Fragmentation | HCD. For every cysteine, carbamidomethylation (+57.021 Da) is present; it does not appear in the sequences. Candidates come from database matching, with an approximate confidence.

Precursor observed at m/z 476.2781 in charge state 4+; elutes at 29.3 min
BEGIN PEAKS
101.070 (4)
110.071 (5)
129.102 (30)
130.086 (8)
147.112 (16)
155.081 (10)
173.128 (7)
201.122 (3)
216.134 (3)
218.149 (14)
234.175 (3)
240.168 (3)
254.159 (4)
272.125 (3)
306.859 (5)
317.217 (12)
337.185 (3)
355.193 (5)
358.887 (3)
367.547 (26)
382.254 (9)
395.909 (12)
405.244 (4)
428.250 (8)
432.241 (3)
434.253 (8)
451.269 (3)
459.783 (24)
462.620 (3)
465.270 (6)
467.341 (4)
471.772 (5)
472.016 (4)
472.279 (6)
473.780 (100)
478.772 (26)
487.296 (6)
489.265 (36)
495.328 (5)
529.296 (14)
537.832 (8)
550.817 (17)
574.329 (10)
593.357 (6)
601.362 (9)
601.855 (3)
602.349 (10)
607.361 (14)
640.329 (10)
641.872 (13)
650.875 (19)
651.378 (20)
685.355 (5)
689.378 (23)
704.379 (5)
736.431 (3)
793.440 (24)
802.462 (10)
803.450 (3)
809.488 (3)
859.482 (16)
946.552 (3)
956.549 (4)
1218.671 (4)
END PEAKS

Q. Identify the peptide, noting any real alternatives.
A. RPKIKGEHPGLSIGDVAK
Chance of being right: 99%

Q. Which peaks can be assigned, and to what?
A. 110.07 (imm. H); 129.10 (y1-H2O); 130.09 (y1-NH3); 147.11 (y1); 155.08 (int. PG); 201.12 (y2-NH3); 218.15 (y2); 254.16 (b2); 317.22 (y3); 367.55 (b10 3+); 382.25 (b3); 405.24 (b11 3+); 428.25 (int. IKGE); 432.24 (y4); 434.25 (b12 3+); 465.27 (b8-NH3 2+); 471.77 (prec-H2O 4+); 472.02 (prec-NH3 4+); 473.78 (b8 2+); 478.77 (y10 2+); 489.27 (y5); 529.30 (b15 3+); 550.82 (b10 2+); 602.35 (y6); 607.36 (b11 2+); 640.33 (y13 2+); 641.87 (b12-H2O 2+); 650.88 (b12 2+); 651.38 (b12 2+ 13C); 689.38 (y7); 704.38 (y14 2+); 793.44 (b15 2+); 802.46 (y8); 809.49 (b7); 859.48 (y9); 946.55 (b8)

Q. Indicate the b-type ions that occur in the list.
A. b2, b3, b7, b8, b10, b11, b12 and b15.

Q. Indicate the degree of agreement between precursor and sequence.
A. Theory gives m/z 476.2784; the error is then -0.7 ppm.

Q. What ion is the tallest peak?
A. The ion b8 2+ accounts for m/z 473.780: the first 8 residues (RPKIKGEH), charge 2+.

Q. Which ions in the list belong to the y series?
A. y1, y2, y3, y4, y5, y6, y7, y8, y9, y10, y13 and y14.